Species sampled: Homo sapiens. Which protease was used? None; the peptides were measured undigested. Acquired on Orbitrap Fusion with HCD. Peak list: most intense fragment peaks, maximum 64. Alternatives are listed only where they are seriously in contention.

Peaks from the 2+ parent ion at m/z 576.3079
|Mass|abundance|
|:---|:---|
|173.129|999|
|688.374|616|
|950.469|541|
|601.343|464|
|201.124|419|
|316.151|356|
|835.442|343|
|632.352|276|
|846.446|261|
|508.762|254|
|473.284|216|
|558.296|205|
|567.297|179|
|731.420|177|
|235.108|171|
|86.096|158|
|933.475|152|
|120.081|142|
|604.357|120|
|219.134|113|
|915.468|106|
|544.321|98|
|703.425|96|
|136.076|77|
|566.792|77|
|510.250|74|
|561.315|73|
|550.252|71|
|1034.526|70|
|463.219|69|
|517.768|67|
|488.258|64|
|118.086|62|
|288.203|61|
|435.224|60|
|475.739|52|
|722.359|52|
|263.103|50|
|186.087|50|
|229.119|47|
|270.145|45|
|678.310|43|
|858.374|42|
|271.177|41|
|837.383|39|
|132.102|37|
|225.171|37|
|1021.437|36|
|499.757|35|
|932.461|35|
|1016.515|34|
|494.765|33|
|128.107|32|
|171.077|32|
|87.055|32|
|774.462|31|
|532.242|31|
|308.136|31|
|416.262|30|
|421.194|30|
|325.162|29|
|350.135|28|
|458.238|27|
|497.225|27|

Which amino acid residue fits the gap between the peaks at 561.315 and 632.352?
The gap equals 71.037 and corresponds to alanine (A), which has a residue mass of 71.037.

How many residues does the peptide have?
The peptide is 11 residues long.

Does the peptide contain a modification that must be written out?
Modifications to report: none.

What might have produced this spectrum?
{"RLFSGAVDSTV": "near certain, 99%"}

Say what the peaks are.
* 86.096 = L/I immonium
* 118.086 = y1
* 120.081 = F immonium
* 201.124 = y2-H2O
* 219.134 = y2
* 421.194 = y4
* 458.238 = b9-H2O^2
* 508.762 = b10-H2O^2
* 517.768 = b10^2
* 561.315 = b5
* 567.297 = precursor-H2O^2
* 604.357 = a6
* 632.352 = b6
* 703.425 = a7
* 731.420 = b7
* 846.446 = b8
* 915.468 = b9-H2O
* 933.475 = b9
* 1016.515 = b10-H2O
* 1034.526 = b10

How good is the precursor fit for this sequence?
Calculated m/z: 576.3064; error: +2.6 ppm.

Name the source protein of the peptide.
E3 ubiquitin-protein ligase TRAF7 (TRAF7, Q6Q0C0), residues 655 to 665.

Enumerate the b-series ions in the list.
b5, b6, b7, b8, b9 and b10.

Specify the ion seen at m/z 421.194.
At m/z 421.194: y4, corresponding to the last 4 residues (DSTV), charge 1+.